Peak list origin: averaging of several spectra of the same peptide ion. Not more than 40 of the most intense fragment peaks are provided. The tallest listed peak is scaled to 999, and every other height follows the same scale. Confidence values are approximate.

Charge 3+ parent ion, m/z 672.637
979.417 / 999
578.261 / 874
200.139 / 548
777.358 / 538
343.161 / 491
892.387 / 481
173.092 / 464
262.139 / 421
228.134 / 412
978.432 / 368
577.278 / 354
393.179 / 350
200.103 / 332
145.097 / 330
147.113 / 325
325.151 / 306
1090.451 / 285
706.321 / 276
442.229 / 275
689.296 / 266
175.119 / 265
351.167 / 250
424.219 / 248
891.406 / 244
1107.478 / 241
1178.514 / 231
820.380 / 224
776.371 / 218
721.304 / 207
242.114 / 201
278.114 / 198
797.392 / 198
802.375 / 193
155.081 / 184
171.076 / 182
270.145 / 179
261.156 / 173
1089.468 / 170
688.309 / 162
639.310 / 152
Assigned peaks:
a2: 145.10
y1: 147.11
b2-H2O: 155.08
b2: 173.09
int. AQ: 200.10
b3-H2O: 242.11
y2: 262.14
int. GGY: 278.11
b4-H2O: 343.16
y3: 393.18
b5-H2O: 442.23
y5: 578.26
y6-NH3: 689.30
y6: 706.32
y7: 777.36
b9-H2O: 820.38
y8: 892.39
y9: 979.42
y10-H2O: 1089.47
y10-NH3: 1090.45
y10: 1107.48
y11: 1178.51
Suggested sequence: ATSTVTGGYAQSDAQGQMN[Deamidated]K (99%)
Modified residues: deamidation on N19 | Formula: C81H130N24O34S | Calculated mass: 2014.8902 Da | Intensity explained: 64% | From protein: Outer membrane protein X (ompX, P0A917) | Residues: 24-43 | Species: Escherichia coli | Residues the ladder does not order: A1-T2, S3-Y9, G16-Q17

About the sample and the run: Origin (species): Escherichia coli. Fragmentation was carried out by HCD.